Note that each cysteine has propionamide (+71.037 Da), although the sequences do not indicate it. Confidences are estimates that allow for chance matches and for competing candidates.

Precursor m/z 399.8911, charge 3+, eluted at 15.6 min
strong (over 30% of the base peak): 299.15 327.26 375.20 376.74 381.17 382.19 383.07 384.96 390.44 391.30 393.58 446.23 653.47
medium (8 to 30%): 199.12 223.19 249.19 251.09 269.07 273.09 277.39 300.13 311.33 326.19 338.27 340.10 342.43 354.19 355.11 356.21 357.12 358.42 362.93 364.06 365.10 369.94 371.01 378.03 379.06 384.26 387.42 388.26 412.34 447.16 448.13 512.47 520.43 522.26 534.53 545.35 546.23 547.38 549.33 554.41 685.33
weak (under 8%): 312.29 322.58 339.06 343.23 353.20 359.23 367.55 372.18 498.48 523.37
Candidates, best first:
#1 KAPEQVVAAER (prob. 0.99)
Modifications: none | Theoretical neutral mass: 1196.6513 Da | Precursor mass error: +0.1 ppm | Explained intensity: 32% | Cleavages seen: 5 of 10 | Neutral mass: 1196.651 Da | Residues whose order the peaks leave open: K1-Q5, A9-E10
Peak identities: b7 2+ = 376.74, y4 = 446.23, b6 2+ = 327.26, y3 = 375.20, b6 = 653.47, y5 = 545.35, y5 2+ = 273.09, b8 2+ = 412.34, y4 isotope = 447.16, b5 = 554.41, b10 2+ = 512.47, y5 isotope = 546.23, y6 2+ = 322.58

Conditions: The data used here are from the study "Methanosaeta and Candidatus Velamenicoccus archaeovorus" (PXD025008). Digestion protease: trypsin. For these measurements the instrument was LTQ Orbitrap Velos and fragmentation was done by CID. Low-resolution MS/MS; allow 0.5 m/z on fragment masses.